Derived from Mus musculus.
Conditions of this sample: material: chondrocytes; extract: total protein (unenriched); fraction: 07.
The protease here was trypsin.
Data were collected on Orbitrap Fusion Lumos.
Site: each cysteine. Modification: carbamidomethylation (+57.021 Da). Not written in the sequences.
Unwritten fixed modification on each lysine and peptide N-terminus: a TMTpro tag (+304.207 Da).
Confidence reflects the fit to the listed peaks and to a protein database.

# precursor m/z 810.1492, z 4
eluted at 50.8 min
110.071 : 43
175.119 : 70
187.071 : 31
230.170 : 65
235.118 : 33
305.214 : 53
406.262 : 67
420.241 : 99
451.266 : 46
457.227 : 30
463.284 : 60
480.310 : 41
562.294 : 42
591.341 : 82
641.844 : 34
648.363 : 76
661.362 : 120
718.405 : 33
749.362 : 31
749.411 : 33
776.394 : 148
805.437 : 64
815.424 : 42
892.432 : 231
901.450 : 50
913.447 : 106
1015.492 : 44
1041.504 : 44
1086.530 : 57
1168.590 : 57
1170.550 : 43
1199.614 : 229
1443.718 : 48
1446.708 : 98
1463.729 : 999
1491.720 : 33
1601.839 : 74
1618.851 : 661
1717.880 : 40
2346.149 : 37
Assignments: immonium H = 110.071, y1 = 175.119, whole tag = 305.214, b1 = 406.262, y8²⁺ = 457.227, b2 = 463.284, y5 = 562.294, b3 = 591.341, b4 = 648.363, y6 = 661.362, y7 = 776.394, int DKEQ = 805.437, b6 = 892.432, y8 = 913.447, y9 = 1041.504, y10 = 1170.550, y12 = 1717.880, y18 = 2346.149
Top hit: TGQGEDPSSDELDKEQHDVTNATR
ID confidence: confident, 99%
Theoretical neutral mass: 3236.5679 Da; Explained intensity: 32%; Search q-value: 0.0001; Taxon: Mus musculus; Measured neutral mass: 3236.568 Da; Order not fixed by the main ion series: E5-D6, P7-L12, D13-K14, T20-T23